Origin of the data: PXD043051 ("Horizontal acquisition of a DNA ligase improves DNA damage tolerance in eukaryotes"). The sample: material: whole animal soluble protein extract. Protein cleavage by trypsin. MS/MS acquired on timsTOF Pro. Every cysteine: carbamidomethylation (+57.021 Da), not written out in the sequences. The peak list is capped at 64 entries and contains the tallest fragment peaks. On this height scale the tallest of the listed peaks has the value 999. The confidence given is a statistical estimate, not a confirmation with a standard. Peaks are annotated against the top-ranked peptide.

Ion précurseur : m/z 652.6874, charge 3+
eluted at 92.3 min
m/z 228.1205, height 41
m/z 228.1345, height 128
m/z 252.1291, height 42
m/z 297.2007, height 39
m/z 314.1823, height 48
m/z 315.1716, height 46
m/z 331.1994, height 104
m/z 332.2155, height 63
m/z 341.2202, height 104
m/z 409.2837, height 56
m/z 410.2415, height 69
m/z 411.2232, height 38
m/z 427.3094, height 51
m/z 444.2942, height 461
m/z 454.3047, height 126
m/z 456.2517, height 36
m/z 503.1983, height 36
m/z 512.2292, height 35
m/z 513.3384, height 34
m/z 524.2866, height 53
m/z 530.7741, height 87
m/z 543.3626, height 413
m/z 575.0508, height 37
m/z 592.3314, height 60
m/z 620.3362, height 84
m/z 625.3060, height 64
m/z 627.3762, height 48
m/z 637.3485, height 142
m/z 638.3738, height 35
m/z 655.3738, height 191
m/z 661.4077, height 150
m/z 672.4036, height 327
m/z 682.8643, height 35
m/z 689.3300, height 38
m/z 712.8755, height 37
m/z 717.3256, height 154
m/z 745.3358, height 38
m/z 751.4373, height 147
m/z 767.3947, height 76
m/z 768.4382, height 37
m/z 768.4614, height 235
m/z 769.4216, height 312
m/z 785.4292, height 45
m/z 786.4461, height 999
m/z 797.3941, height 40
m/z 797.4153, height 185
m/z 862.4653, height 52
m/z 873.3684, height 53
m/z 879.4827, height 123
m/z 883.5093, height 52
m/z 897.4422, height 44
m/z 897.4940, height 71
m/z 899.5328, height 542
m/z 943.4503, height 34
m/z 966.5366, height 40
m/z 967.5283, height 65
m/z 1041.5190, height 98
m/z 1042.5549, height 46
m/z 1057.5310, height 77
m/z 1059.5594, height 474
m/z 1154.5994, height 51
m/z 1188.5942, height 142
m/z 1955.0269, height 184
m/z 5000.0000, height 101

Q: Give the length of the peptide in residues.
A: 17 residues.

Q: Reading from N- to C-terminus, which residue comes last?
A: Arginine, i.e. R.

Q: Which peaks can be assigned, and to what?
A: y4 = 444.2942, y5 +V = 543.3626, y6 +E = 672.4036, y7 +N = 786.4461, y8 +I = 899.5328, y9 +C = 1059.5594, y10 +E = 1188.5942, b2 +LN = 228.1345, b3 +I = 341.2202, b4 +I = 454.3047, b6 +SN = 655.3738, b7 +L = 768.4614, b8 +E = 897.4940, b9 +C = 1057.5310, y3-NH3 = 314.1823, y7-H2O = 768.4382, y7-NH3 = 769.4216, b7-NH3 = 751.4373, b8-H2O = 879.4827

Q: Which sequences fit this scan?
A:
1. LNIISNLECINEVIGVR [90%]

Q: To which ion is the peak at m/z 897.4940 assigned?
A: m/z 897.4940: b8, the first 8 residues (LNIISNLE), charge 1+.

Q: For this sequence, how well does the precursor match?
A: m/z calculated: 652.6909. Resulting error: -5.4 ppm.

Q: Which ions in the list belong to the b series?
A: b2, b3, b4, b6, b7, b8 and b9.

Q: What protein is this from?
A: Phosphatase PP2A regulatory subunit A/Splicing factor 3B subunit 1-like HEAT repeat domain-containing protein (EDS130_LOCUS593, A0A813MLZ9, Adineta ricciae), residues 384 to 400; the same sequence is also encoded elsewhere (other genes: 5).